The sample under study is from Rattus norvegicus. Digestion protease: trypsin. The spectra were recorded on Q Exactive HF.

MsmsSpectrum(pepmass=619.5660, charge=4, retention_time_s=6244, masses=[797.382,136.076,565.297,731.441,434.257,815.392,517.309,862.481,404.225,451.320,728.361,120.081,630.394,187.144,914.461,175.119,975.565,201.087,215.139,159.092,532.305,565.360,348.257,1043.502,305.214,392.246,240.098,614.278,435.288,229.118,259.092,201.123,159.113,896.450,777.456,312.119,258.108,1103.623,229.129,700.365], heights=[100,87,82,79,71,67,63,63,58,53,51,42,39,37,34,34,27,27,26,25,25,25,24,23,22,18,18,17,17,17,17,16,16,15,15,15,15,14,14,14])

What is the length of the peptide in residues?
Length: 19 residues.

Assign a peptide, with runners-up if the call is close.
(+304.21)-EMYSVEEAEQLMTLISAAR
Match confidence: almost certain, 99%

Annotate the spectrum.
imm(Y) 136.08
y1 175.12
internal-TL-CO 187.14
internal-EA 201.09
internal-IS 201.12
internal-TL 215.14
internal-VE 229.12
y2-NH3 229.13
internal-EQ-H2O 240.10
internal-EQ 258.11
internal-EE 259.09
whole tag 305.21
y4 404.23
b1 434.26
y5 517.31
b2 565.30
y6 630.39
a3 700.37
b3 728.36
y7 731.44
b4-H2O 797.38
b4 815.39
y8 862.48
b5-H2O 896.45
b5 914.46
y9 975.57
b6 1043.50
y10 1103.62